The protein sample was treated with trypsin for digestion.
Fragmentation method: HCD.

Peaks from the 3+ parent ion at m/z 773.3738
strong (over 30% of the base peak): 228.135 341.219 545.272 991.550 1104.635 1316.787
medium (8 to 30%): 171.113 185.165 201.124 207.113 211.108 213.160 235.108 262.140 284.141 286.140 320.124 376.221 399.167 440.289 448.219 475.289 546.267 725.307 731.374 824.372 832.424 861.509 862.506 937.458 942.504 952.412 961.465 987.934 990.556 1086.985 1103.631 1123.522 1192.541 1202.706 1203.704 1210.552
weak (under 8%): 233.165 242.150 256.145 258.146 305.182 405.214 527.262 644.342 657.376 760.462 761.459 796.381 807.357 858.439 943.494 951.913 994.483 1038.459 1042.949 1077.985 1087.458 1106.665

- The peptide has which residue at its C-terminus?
  Lysine, written K.

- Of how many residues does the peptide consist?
  Residue count: 21.

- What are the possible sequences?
  DLGMNHGVLGESFETSVPWDK (90%)

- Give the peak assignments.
  y_4	545.272
a_2	201.124
b_8	824.372
y_7	832.424
b_2-H2O	211.108
b_4-H2O	399.167
b_9	937.458
y_8	961.465
b_12-H2O	1192.541
b_3	286.140
y_2	262.140
y_6	731.374
b_7	725.307
y_3	448.219
b_11	1123.522
b_12	1210.552
y_5	644.342
b_20-NH3++	1077.985
b_10	994.483
a_3	258.146
y_4-H2O	527.262
a_8	796.381